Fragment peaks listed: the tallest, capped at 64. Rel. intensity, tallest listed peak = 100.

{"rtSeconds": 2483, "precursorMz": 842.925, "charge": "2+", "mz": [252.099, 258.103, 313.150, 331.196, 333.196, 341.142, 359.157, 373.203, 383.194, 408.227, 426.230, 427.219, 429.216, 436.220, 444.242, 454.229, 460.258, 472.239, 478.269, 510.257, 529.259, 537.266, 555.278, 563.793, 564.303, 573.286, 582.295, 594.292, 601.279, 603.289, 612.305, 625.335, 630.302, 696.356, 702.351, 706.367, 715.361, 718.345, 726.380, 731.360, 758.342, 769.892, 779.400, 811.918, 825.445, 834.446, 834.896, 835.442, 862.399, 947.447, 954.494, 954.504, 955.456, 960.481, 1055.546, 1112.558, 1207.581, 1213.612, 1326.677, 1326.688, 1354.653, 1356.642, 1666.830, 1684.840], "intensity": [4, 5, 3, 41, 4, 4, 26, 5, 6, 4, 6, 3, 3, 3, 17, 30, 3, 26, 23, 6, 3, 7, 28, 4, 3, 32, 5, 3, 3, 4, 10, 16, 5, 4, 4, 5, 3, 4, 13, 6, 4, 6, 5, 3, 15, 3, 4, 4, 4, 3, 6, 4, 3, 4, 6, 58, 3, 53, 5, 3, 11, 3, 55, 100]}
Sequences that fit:
- AGETLTGTEVTFFPSK (prob. 99%)
Modified residues: none
Chemical formula: C76H117N17O26
Monoisotopic mass: 1683.8356 Da
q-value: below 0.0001
Protein match: DNA gyrase subunit B (gyrB, B8GXQ0)
Residues: 174-189
Taxon: Caulobacter vibrioides
Order not shown by the fragments: A1-E3, P14-K16
Matched peaks:
mz,ion
331.196,y3 +PSK
478.269,y4 +F
625.335,y5 +F
726.380,y6 +T
825.445,y7 +V
954.494,y8 +E
1055.546,y9 +T
1112.558,y10 +G
1213.612,y11 +T
1326.688,y12 +L
258.103,b3 +AGE
359.157,b4 +T
472.239,b5 +L
573.286,b6 +T
630.302,b7 +G
731.360,b8 +T
1207.581,b12
1354.653,b13 +F
460.258,y4-H2O
769.892,y14-H2O++
341.142,b4-H2O
454.229,b5-H2O
555.278,b6-H2O
612.305,b7-H2O
444.242,a5
1684.840,prec

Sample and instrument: Material from Caulobacter vibrioides NA1000 was analysed. The proteins underwent trypsin digestion. Instrument for these spectra: timsTOF Pro.